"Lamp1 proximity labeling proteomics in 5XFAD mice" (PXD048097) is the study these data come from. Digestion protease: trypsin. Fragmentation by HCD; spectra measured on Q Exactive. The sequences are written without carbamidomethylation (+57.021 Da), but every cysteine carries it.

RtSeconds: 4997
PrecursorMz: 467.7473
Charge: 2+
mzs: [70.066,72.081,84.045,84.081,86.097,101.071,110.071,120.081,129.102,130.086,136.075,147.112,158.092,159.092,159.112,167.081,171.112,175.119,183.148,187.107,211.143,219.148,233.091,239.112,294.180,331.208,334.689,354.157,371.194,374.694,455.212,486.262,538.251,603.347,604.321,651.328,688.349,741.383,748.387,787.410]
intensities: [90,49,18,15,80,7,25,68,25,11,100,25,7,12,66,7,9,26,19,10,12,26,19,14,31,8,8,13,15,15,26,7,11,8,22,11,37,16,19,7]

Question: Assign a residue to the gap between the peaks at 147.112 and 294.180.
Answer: The residue matching the gap of 147.068 is phenylalanine (F), residue mass 147.068.

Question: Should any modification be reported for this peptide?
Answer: Modifications to report: none.

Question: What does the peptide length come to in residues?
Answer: Residue count: 8.

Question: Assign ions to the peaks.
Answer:
- 70.07: imm P
- 72.08: imm V
- 84.05: imm E-H2O
- 84.08: imm K-NH3
- 86.10: imm L/I
- 120.08: imm F
- 129.10: y1-H2O
- 130.09: y1-NH3
- 147.11: y1
- 159.11: a2
- 183.15: int PL-CO
- 187.11: b2
- 211.14: int PL
- 294.18: y2
- 374.69: y6^2+
- 455.21: int PLED
- 538.25: y4
- 651.33: y5
- 748.39: y6

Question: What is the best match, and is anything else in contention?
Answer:
1) SVPLEDFK (prob. 98%)